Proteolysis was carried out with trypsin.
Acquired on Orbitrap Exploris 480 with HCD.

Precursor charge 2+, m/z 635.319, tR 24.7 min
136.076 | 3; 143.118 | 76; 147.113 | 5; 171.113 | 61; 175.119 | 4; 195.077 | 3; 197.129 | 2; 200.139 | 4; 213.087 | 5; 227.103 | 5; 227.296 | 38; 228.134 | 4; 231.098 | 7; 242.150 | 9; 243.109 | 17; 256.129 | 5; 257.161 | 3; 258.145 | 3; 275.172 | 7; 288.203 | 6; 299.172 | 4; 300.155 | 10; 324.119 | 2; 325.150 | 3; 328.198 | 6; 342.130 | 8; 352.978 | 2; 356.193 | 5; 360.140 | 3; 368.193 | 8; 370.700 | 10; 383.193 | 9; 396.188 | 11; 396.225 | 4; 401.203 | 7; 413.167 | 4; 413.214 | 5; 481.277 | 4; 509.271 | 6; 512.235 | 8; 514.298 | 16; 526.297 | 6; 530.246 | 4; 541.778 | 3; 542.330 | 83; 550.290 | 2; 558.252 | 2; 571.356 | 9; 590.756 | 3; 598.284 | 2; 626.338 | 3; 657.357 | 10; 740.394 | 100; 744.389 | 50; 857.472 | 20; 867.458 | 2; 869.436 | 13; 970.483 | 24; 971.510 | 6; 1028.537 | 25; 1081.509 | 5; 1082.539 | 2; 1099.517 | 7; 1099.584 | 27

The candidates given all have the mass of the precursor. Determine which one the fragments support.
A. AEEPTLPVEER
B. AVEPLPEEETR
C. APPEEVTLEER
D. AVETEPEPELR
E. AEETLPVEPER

D; AVETEPEPELR.

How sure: secure
Matched peaks:
740.394: y6
143.118: a2
171.113: b2
970.483: y8
514.298: y4
869.436: y7
300.155: b3
370.700: y6^2+
383.193: b4-H2O
512.235: b5-H2O
342.130: ETE-H2O internal
1099.517: y9
401.203: b4
231.098: ET internal
288.203: y2
213.087: ET-H2O internal
1081.509: y9-H2O
227.103: EP internal
175.119: y1
530.246: b5
360.140: ETE internal